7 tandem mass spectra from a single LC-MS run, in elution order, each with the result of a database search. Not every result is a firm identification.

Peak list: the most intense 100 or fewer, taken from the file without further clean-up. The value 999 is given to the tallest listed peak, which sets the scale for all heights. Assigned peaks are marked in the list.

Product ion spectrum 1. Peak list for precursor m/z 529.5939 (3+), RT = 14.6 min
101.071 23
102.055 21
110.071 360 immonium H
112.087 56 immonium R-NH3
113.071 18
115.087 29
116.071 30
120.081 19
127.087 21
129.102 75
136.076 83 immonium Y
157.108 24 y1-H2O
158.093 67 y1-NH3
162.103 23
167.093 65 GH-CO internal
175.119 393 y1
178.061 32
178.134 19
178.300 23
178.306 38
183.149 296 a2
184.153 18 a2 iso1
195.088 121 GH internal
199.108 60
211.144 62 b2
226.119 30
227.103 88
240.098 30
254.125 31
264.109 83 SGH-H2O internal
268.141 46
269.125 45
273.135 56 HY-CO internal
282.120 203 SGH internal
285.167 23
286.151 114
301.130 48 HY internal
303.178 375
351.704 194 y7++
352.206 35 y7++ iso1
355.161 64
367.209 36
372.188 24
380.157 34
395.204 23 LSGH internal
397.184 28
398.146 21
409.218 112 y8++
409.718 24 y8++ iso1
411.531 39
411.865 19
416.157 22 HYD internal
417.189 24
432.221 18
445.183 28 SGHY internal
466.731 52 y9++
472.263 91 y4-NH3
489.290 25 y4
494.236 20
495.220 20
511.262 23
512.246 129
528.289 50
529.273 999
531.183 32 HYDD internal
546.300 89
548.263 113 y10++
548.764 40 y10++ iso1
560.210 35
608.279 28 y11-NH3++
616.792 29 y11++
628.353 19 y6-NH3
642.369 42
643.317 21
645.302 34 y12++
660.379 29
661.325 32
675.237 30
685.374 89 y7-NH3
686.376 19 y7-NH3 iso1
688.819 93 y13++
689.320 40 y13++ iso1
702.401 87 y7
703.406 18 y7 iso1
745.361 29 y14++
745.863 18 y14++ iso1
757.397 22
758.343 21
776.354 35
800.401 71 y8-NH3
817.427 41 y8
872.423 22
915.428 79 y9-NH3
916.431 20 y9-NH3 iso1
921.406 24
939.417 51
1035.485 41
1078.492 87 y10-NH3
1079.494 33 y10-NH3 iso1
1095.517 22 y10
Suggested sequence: PLSGHYDDGGVSARR
Probability: 99%
Also possible: none found
Mods: none
Calculated monoisotopic mass: 1585.7597 Da
Backbone bonds with an ion: 10 of 14
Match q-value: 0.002
Precursor neutral mass: 1585.760 Da

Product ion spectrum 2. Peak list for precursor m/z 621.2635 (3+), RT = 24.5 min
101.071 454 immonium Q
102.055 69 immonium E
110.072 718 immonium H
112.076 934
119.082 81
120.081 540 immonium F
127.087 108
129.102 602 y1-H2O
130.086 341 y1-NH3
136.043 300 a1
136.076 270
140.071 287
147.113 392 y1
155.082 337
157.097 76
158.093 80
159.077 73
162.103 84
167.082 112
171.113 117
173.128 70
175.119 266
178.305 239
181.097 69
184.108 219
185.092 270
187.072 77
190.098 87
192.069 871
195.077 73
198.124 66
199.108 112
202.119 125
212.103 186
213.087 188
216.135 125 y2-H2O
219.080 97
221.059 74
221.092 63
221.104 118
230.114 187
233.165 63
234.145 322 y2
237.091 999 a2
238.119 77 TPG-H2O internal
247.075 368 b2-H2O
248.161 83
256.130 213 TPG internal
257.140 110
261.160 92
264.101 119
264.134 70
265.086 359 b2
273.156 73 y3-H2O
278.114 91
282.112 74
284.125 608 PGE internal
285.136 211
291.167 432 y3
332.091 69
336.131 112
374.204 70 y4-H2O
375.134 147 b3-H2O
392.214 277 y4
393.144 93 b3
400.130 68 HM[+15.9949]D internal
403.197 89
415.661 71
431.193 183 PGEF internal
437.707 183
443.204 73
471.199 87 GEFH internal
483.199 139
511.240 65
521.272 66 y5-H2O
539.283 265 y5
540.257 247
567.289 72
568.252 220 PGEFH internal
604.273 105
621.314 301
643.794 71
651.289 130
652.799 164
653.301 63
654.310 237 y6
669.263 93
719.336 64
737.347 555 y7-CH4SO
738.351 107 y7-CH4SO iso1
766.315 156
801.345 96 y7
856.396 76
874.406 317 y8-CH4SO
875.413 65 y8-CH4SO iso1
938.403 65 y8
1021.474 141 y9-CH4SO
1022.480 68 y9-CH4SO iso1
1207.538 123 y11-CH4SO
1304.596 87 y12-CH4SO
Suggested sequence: M[+31.9898]TQTPGEFHM[+15.9949]DFTGSK
Probability: 85%
Also possible: anything else, 15%
Mods: dioxidation on M1 and oxidation on M10
Calculated monoisotopic mass: 1860.7658 Da
Backbone bonds with an ion: 10 of 15
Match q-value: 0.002
Precursor neutral mass: 1860.769 Da

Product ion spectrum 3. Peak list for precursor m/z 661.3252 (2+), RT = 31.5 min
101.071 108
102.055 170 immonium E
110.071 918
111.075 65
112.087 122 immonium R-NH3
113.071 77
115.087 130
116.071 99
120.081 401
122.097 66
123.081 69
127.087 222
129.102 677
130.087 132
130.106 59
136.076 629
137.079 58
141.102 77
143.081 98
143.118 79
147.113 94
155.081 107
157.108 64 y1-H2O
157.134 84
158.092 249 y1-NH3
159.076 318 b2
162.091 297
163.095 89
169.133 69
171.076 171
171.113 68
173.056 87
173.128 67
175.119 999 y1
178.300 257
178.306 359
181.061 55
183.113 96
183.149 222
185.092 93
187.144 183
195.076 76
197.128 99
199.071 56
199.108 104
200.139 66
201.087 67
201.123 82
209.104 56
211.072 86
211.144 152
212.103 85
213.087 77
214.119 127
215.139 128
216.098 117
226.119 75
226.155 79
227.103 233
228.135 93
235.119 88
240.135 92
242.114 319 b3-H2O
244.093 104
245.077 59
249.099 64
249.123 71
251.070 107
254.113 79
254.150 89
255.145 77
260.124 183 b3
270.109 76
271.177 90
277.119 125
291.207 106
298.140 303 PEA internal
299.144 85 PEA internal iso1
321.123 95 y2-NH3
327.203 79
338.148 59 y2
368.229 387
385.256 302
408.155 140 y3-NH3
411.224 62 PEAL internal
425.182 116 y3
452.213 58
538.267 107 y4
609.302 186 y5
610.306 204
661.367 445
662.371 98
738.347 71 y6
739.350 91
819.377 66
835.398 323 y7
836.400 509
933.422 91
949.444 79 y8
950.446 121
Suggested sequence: TGTLNPEALSM[+31.9898]R
Probability: 90%
Also possible: none found
Mods: dioxidation on M11
Calculated monoisotopic mass: 1320.6344 Da
Backbone bonds with an ion: 10 of 11
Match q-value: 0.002
Organism: Scylla paramamosain
Precursor neutral mass: 1320.636 Da

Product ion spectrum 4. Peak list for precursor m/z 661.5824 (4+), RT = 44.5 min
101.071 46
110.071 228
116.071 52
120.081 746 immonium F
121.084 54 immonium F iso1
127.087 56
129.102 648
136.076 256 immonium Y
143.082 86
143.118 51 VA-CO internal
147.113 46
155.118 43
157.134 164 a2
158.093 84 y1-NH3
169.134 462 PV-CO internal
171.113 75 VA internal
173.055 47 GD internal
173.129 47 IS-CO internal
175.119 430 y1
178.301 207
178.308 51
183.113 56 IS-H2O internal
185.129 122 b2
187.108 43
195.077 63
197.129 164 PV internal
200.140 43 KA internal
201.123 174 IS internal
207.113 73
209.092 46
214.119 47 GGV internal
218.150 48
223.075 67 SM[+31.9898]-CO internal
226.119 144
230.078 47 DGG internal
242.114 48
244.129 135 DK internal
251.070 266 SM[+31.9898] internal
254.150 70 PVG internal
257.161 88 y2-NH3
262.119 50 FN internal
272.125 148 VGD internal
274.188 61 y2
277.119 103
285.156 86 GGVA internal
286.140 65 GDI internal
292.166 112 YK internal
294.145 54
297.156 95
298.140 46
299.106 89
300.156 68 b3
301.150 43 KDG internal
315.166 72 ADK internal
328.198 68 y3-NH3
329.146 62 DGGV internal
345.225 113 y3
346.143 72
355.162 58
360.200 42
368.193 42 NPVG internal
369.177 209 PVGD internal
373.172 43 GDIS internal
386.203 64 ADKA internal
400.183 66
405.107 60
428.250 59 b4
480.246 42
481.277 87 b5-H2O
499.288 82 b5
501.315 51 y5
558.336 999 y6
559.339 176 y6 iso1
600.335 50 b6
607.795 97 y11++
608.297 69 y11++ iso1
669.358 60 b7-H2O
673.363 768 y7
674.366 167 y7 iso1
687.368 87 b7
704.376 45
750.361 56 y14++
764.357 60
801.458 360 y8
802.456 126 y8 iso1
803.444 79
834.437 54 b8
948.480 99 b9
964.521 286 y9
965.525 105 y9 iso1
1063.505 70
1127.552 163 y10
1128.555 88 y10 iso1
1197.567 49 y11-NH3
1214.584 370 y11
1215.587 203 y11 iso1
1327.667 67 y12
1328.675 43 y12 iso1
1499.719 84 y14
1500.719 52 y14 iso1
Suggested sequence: LADKATSFNPVGDISM[+31.9898]YKDGGVAVR
Probability: 90%
Also possible: none found
Mods: dioxidation on M16
Calculated monoisotopic mass: 2642.3010 Da
Backbone bonds with an ion: 20 of 24
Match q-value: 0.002
Precursor neutral mass: 2642.300 Da

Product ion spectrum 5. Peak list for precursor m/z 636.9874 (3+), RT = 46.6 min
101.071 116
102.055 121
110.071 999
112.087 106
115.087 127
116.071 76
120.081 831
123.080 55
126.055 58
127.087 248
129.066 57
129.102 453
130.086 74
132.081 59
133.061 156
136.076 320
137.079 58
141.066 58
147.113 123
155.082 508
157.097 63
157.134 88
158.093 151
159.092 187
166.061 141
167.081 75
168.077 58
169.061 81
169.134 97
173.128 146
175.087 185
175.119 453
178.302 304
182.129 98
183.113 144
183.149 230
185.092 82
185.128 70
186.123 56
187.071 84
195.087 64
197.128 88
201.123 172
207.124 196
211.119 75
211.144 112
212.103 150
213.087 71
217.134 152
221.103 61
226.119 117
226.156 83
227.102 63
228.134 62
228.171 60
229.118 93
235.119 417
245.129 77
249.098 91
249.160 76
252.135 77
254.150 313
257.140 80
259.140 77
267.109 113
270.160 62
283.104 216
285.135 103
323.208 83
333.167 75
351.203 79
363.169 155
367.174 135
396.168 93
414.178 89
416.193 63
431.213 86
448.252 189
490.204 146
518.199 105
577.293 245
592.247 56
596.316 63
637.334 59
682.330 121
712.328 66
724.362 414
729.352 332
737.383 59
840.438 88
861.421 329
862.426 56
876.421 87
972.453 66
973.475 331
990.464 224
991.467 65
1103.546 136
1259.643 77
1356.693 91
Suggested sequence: no confident match
Precursor neutral mass: 1907.940 Da

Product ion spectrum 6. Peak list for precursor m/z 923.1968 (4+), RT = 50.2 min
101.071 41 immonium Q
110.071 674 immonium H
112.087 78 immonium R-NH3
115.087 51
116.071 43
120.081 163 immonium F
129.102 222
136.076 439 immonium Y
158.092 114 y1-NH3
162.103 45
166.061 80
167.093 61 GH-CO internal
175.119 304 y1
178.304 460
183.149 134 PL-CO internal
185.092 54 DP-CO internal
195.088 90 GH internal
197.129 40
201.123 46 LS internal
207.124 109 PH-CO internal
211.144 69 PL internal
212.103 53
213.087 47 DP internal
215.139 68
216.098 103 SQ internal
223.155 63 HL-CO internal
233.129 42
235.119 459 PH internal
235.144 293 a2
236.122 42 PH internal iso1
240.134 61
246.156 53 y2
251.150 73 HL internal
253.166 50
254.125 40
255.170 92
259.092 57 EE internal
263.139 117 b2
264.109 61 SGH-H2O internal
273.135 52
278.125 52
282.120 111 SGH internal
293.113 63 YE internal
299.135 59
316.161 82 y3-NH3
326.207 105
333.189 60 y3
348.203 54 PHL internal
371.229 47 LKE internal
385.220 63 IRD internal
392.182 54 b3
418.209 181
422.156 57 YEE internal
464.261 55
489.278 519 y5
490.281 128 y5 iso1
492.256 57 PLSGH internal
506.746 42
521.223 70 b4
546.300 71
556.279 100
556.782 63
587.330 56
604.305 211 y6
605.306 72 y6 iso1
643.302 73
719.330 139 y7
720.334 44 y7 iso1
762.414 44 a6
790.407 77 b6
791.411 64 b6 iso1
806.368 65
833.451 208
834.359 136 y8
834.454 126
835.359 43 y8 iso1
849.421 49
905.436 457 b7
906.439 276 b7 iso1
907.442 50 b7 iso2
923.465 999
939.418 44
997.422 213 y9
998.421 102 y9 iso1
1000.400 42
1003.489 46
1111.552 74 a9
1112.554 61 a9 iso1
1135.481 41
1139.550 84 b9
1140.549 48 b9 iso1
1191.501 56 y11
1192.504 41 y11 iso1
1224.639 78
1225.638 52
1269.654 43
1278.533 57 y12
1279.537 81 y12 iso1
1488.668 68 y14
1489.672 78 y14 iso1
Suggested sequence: VYEEIRDPHLKELSQTFDPLSGHYDDDGVSAR selected as M+1
Probability: 99%
Also possible: none found
Mods: none
Calculated monoisotopic mass: 3687.7441 Da
Backbone bonds with an ion: 17 of 31
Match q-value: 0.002
Organism: Scylla paramamosain
Precursor neutral mass: 3688.758 Da (M+1 peak)

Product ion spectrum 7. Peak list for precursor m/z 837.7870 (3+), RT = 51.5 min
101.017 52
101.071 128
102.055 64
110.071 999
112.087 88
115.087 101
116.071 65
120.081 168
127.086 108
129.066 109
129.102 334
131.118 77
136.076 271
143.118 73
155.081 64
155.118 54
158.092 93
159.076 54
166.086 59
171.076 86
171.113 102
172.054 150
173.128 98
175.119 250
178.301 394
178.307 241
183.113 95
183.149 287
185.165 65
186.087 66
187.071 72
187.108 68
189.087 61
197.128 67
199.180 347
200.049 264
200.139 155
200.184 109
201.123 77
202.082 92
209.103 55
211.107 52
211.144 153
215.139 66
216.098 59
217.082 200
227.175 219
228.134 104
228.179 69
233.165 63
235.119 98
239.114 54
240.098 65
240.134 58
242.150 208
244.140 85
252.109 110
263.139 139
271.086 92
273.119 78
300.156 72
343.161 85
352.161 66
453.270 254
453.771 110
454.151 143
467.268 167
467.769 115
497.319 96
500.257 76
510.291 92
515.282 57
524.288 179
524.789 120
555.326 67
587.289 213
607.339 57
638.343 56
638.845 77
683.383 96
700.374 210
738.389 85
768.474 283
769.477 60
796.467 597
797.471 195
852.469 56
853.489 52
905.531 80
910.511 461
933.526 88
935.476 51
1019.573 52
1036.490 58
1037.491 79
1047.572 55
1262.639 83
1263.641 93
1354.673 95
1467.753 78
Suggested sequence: not identified
Precursor neutral mass: 2510.339 Da

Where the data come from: Biological source: Scylla paramamosain. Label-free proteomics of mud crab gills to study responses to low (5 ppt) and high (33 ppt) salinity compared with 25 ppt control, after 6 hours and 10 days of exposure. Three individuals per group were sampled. Enzyme: trypsin. Setup: Orbitrap Fusion Lumos, HCD.